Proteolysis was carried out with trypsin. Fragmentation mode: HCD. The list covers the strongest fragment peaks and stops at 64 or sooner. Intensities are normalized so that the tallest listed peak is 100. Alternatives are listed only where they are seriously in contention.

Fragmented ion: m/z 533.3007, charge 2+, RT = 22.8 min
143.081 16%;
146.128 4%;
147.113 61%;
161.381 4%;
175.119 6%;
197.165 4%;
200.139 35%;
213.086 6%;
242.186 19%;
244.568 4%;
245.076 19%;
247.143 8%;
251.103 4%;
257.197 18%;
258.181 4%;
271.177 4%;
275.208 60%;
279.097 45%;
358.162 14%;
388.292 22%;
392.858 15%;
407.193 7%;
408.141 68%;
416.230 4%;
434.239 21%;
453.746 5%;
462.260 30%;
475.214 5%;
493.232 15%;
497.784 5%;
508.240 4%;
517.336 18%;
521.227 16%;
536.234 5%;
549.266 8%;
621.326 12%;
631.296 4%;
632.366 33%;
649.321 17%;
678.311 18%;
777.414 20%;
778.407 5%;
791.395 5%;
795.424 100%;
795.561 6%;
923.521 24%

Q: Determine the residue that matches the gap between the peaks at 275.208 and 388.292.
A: Gap 113.084: leucine or isoleucine (L/I), residue mass 113.084.

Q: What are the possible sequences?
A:
  AAKYDEIKK, probability 99%

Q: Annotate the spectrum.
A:
| m/z | ion |
|---|---|
| 143.081 | b2 |
| 147.113 | y1 |
| 200.139 | internal AK |
| 242.186 | internal IK |
| 245.076 | internal DE |
| 251.103 | internal YD-CO |
| 257.197 | y2-H2O |
| 258.181 | y2-NH3 |
| 271.177 | b3 |
| 275.208 | y2 |
| 279.097 | internal YD |
| 358.162 | internal DEI |
| 388.292 | y3 |
| 407.193 | internal KYD |
| 408.141 | internal YDE |
| 416.230 | b4-H2O |
| 434.239 | b4 |
| 453.746 | y7-NH3++ |
| 462.260 | y7++ |
| 497.784 | y8++ |
| 517.336 | y4 |
| 521.227 | internal YDEI |
| 536.234 | internal KYDE |
| 549.266 | b5 |
| 632.366 | y5 |
| 678.311 | b6 |
| 777.414 | y6-H2O |
| 778.407 | y6-NH3 |
| 791.395 | b7 |
| 795.424 | y6 |
| 923.521 | y7 |

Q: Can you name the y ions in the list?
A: y1, y2, y3, y4, y5, y6, y7 and y8.